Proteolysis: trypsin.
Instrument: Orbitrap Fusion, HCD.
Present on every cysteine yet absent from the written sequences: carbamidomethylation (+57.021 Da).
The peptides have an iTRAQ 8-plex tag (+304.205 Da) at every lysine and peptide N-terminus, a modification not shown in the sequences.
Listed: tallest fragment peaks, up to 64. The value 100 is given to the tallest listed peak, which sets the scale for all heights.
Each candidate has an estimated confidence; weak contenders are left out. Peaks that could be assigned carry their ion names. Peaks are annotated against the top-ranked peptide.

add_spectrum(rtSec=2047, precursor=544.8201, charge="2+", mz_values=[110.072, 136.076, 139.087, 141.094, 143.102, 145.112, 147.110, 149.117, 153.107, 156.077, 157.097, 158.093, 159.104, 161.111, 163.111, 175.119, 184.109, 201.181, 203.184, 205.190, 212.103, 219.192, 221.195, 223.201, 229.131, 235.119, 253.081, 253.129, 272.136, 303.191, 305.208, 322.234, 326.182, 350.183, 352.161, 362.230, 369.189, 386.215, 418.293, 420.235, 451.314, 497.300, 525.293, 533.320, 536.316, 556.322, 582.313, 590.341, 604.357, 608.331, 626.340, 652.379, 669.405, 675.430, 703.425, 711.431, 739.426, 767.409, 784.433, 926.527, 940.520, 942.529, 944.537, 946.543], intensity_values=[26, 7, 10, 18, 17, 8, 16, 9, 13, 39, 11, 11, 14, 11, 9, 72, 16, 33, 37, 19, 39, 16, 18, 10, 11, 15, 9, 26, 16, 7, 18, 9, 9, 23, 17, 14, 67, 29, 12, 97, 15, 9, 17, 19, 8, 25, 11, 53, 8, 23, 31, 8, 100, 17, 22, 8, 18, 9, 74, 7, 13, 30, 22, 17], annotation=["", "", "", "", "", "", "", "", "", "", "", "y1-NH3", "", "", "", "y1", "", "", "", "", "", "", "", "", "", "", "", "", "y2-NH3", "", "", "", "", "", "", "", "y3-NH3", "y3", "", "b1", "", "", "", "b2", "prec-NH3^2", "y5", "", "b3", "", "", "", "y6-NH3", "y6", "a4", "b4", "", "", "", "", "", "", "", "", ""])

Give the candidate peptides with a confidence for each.
- DLGLPNR (fairly confident, 90%)

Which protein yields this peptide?
Isocitrate dehydrogenase [NADP], mitochondrial (IDH2, P33198), residues 52 to 58 (shared; other genes: 4).

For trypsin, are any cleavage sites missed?
No missed sites.